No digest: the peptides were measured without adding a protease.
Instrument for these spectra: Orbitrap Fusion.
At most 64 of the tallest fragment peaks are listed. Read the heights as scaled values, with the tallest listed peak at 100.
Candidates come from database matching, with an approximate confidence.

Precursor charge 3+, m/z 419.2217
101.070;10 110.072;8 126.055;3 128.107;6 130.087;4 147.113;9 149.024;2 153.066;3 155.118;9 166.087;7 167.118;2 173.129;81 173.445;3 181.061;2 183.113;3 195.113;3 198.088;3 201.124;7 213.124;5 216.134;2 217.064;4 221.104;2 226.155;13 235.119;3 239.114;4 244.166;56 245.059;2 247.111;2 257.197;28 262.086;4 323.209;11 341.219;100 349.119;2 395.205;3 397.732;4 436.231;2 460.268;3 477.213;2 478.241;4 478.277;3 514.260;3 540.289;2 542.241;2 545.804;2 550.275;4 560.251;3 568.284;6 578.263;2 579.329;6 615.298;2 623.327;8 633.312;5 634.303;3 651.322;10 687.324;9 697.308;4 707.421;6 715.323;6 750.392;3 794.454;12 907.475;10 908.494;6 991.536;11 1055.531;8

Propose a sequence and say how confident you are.
TVM(ox)NSKTHPPK
Estimated confidence: 99%
Not ruled out: nothing close

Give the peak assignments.
  341.22 y3
  173.13 a2
  244.17 y2
  226.16 y2-H2O
  794.45 y7
  323.21 y3-H2O
  991.54 y9-CH4SO
  147.11 y1
  1055.53 y9
  110.07 imm. H
  201.12 b2
  908.49 y8
  707.42 y6
  579.33 y5
  239.11 internal TH
  130.09 y1-NH3
  262.09 internal M(ox)N
  397.73 y7 2+
  195.11 internal PP
  183.11 b2-H2O
  460.27 y4-H2O
  235.12 internal HP
  478.28 y4
  477.21 internal M(ox)NSK
  349.12 internal M(ox)NS
  221.10 internal TH-H2O
  247.11 internal VM(ox)
  216.13 internal SK
  167.12 internal PP-CO

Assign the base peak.
The peak at m/z 341.219 is the ion y3, which here means the last 3 residues (PPK), charge 1+.

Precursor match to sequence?
Theory gives m/z 419.2203; the error is then +3.4 ppm.

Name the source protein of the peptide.
DNA (cytosine-5)-methyltransferase 1 (DNMT1, P26358), residues 342 to 352.